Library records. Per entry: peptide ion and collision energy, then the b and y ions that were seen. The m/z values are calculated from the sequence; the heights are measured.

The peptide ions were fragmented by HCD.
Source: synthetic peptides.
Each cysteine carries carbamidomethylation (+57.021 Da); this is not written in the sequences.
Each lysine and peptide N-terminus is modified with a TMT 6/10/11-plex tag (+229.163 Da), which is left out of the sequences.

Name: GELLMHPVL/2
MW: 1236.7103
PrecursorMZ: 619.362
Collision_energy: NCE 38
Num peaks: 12
231.170 140 y2
287.192 20 b1
328.223 310 y3
416.234 180 b2
455.755 250 b6++
465.282 20 y4
504.281 60 b7++
529.318 390 b3
553.815 30 b8++
642.402 999 b4
773.443 999 b5
910.502 130 b6

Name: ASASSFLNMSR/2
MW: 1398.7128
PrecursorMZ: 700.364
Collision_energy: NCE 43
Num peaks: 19
175.119 999 y1
262.151 230 y2
301.207 589 b1
388.239 420 b2
393.191 220 y3
459.276 290 b3
507.234 110 y4
546.308 340 b4
620.318 80 y5
633.341 709 b5
767.387 50 y6
780.409 490 b6
854.419 50 y7
893.493 130 b7
941.451 50 y8
1007.536 120 b8
1012.488 50 y9
1099.520 90 y10
1138.576 10 b9

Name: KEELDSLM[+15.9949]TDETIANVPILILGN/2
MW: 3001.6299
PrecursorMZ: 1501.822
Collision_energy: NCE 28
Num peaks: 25
303.166 30 y3
416.250 20 y4
529.334 30 y5
587.428 20 b1
716.471 10 b2
739.471 500 y7
838.540 50 y8
845.513 20 b3
933.974 20 b12++
952.583 10 y9
990.516 90 b13++
1023.620 40 y10
1026.035 100 b14++
1073.624 90 b5
1083.056 260 b15++
1132.590 999 b16++
1181.117 30 b17++
1237.659 190 b18++
1273.740 30 b7
1294.201 260 b19++
1350.743 280 b20++
1407.285 150 b21++
1420.776 20 b8
1435.796 60 b22++
1636.850 20 b10

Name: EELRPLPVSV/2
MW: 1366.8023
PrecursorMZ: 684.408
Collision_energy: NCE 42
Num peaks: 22
118.086 125 y1
205.118 489 y2
304.187 73 y3
359.213 541 b1
401.239 583 y4
427.750 156 b5++
484.292 239 b6++
488.255 999 b2
514.324 31 y5
532.819 323 b7++
582.353 156 b8++
601.339 364 b3
611.376 83 y6
625.869 125 b9++
757.441 62 b4
767.477 52 y7
854.493 21 b5
880.561 281 y8
967.577 42 b6
1009.604 135 y9
1064.630 10 b7
1163.699 21 b8

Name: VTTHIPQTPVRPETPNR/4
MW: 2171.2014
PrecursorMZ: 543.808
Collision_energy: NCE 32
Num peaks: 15
175.119 20 y1
334.700 320 b4++
391.242 40 b5++
430.286 10 b2
464.585 180 y12+++
487.262 20 y4
531.334 130 b3
533.294 70 y9++
583.817 120 y10++
647.847 70 y11++
668.393 250 b4
696.373 999 y12++
713.358 20 y6
752.915 40 y13++
781.477 70 b5

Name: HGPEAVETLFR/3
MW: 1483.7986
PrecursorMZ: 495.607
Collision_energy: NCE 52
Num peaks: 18
175.119 390 y1
184.118 430 b1++
212.629 170 b2++
261.155 110 b3++
322.187 130 y2
325.677 150 b4++
361.195 50 b5++
367.229 490 b1
418.237 50 y7++
424.251 999 b2
435.271 70 y3
521.303 10 b3
536.319 150 y4
650.346 150 b4
665.362 100 y5
721.383 40 b5
764.430 20 y6
835.467 10 y7

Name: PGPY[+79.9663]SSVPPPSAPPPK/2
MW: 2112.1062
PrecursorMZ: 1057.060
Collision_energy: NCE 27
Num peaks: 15
376.276 50 y1
384.244 80 b2
473.328 70 y2
570.381 160 y3
667.434 999 y4
738.471 60 y5
898.391 50 b6
922.556 40 y7
997.459 729 b7
1019.609 60 y8
1094.512 50 b8
1116.661 689 y9
1215.730 20 y10
1375.650 30 b11
1446.687 190 b12

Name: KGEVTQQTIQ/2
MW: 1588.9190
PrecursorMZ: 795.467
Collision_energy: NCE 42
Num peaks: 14
147.076 749 y1
260.160 200 y2
487.308 549 b5++
551.337 999 b6++
587.428 230 b1
615.366 819 b7++
644.450 30 b2
665.890 110 b8++
773.492 330 b3
872.561 170 b4
973.608 140 b5
1101.667 170 b6
1229.725 70 b7
1330.773 10 b8

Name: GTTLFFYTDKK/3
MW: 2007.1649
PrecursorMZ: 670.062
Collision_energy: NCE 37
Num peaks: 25
287.192 130 b1
367.270 999 y2++
376.276 659 y1
424.784 100 y3++
475.308 180 y4++
489.287 310 b3
556.839 140 y5++
602.371 420 b4
630.374 140 y6++
703.908 280 y7++
733.534 220 y2
749.440 539 b5
760.450 70 y8++
810.974 100 y9++
816.956 80 b10++
848.561 90 y3
861.498 60 y10++
896.508 340 b6
949.608 200 y4
1059.571 140 b7
1112.672 210 y5
1160.619 30 b8
1259.740 140 y6
1275.646 290 b9
1406.808 120 y7

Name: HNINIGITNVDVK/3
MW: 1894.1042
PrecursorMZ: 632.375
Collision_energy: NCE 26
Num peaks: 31
297.682 40 b3++
345.223 10 y4++
354.703 390 b4++
367.229 30 b1
376.276 390 y1
402.245 30 y5++
411.245 200 b5++
439.756 859 b6++
452.769 30 y6++
475.344 380 y2
481.272 50 b2
496.298 200 b7++
537.821 300 y8++
546.822 200 b8++
590.371 999 y3
594.356 110 b3
603.843 180 b9++
653.377 310 b10++
689.440 290 y4
708.399 180 b4
710.891 90 b11++
760.425 10 b12++
803.482 260 y5
821.483 160 b5
878.505 270 b6
904.530 250 y6
991.589 190 b7
1017.614 20 y7
1074.636 80 y8
1092.636 40 b8
1206.679 20 b9